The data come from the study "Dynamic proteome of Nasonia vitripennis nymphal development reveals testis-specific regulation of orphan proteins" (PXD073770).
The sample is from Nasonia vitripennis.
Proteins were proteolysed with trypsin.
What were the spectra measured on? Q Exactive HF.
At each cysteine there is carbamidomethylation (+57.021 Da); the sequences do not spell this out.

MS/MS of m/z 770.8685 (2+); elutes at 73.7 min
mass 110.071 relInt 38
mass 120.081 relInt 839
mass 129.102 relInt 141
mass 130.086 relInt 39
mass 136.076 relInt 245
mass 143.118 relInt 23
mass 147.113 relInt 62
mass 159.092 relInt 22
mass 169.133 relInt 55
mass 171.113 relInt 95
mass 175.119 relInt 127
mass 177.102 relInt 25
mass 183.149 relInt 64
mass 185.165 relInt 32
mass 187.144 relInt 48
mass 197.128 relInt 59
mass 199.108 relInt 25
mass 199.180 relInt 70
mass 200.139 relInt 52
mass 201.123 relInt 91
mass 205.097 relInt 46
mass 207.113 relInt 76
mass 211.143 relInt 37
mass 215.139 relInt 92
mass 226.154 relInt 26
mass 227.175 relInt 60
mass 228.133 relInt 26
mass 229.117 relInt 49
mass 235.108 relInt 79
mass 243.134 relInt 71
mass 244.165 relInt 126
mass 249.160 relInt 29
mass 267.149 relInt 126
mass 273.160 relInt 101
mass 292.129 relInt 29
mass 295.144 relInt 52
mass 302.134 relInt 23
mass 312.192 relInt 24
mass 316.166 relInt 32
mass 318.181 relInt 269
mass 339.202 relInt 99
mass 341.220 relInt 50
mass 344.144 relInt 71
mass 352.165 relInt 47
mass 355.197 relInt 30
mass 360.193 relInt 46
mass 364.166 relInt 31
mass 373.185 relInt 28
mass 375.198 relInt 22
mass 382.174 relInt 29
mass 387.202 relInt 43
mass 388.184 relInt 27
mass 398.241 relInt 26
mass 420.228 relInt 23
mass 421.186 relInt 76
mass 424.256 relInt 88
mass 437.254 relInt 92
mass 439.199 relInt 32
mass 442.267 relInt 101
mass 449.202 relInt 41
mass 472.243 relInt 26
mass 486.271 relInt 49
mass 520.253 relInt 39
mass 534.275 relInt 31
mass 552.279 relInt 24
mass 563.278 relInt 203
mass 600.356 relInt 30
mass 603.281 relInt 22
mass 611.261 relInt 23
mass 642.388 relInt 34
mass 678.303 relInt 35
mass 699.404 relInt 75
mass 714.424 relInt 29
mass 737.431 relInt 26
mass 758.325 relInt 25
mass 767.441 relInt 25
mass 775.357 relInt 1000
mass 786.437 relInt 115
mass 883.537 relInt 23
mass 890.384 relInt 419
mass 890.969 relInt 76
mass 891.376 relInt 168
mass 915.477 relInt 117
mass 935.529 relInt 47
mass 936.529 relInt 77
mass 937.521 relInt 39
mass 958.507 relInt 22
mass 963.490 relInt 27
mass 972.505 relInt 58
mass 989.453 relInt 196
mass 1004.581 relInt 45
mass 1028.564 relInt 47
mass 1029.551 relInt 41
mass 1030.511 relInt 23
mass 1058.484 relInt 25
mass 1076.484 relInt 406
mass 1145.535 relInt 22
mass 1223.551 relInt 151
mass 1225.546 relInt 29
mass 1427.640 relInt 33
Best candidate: IGFFSVDPDSTAER (firm)
Chemical formula: C68H101N17O24 | Mass error: +1.2 ppm | Share of listed intensity explained: 54% | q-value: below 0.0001 | Protein's organism: Nasonia vitripennis | Neutral mass: 1539.722 Da | Stretches of unproven order: S10-T11, A12-E13
Fragment annotation: immonium F 120.08, a2 143.12, b2 171.11, y1 175.12, int(GF-CO) 177.10, int(GF) 205.10, int(FS-CO) 207.11, int(FS) 235.11, int(FF-CO) 267.15, int(FF) 295.14, int(SVD) 302.13, b3 318.18, int(GFF) 352.17, int(FFS-H2O) 364.17, y3 375.20, int(FFS) 382.17, y7 2+ 388.18, int(GFFS) 439.20, int(FSVD) 449.20, b5-H2O 534.28, b5 552.28, y5 563.28, y11-H2O 2+ 603.28, y6 678.30, y7-NH3 758.33, y7 775.36, y8 890.38, y9 989.45, y10 1076.48, y11 1223.55, y13 1427.64